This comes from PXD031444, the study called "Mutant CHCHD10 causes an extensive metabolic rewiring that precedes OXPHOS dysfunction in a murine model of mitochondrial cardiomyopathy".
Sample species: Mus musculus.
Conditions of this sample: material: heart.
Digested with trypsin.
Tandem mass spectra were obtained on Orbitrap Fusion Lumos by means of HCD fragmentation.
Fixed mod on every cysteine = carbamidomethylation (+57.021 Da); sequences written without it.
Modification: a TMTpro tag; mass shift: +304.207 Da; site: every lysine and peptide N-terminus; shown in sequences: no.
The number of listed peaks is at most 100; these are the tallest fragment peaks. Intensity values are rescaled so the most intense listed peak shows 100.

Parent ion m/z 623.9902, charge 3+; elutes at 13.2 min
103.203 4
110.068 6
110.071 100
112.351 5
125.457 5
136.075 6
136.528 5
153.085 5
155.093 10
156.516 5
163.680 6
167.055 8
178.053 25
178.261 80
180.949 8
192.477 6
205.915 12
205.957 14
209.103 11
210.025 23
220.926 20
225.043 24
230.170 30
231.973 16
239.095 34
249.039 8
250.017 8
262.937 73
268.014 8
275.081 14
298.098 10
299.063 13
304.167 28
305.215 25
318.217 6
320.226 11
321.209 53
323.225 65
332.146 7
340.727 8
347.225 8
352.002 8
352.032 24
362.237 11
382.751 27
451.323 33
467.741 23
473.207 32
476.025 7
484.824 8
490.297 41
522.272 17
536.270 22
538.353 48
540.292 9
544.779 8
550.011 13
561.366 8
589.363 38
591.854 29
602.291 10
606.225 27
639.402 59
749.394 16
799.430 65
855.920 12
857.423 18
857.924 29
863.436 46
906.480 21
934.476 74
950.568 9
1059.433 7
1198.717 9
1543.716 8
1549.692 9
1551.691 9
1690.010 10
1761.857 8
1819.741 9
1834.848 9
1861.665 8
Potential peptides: {"GQVCNAHCTSK": 0.99}
Elemental formula: C64[13C]14H130N20[15N]4O24S2
Calculated mass: 1868.9482 Da
Precursor error: +0.3 ppm
Explained intensity: 36%
Bond coverage: 10 of 10
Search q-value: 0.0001
Source protein: Optic atrophy 3 protein homolog (Opa3, Q505D7)
Taxon: Mus musculus
Measured neutral mass: 1868.949 Da
Annotated peaks:
110.071 imm(H)
305.215 tag ion
362.237 b(1)+
451.323 y(1)+
490.297 b(2)+
536.270 b(7)++
538.353 y(2)+
561.366 a(3)+
589.363 b(3)+
639.402 y(3)+
749.394 b(4)+
799.430 y(4)+
863.436 b(5)+
906.480 a(6)+
934.476 b(6)+